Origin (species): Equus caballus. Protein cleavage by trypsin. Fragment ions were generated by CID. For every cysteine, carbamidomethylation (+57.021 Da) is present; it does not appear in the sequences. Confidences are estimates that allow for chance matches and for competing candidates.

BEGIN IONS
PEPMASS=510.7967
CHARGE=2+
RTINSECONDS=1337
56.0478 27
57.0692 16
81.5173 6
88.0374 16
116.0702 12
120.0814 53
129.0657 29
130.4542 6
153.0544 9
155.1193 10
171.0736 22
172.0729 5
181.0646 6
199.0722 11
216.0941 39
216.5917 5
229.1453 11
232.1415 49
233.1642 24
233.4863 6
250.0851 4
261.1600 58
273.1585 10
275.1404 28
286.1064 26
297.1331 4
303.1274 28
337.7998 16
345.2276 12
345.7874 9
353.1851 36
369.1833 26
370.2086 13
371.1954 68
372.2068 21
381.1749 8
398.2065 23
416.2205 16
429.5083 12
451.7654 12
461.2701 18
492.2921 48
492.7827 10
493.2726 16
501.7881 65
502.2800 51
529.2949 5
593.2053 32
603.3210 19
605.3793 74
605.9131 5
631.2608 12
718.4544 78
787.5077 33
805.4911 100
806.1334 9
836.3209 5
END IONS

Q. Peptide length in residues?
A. Peptide length = 9 residues.

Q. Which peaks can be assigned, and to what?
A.
  232.1415 y2
  345.2276 y3
  492.2921 y4
  605.3793 y5
  718.4544 y6
  805.4911 y7
  216.0941 b2
  303.1274 b3
  416.2205 b4
  529.2949 b5
  451.7654 y8-NH3 2+
  199.0722 b2-NH3
  286.1064 b3-NH3
  398.2065 b4-H2O
  275.1404 a3
  501.7881 parent-H2O 2+
  502.2800 parent-NH3 2+
  233.1642 internal-LF-CO
  261.1600 internal-LF
  120.0814 imm(F)

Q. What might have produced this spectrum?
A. TNSILFLGR 95%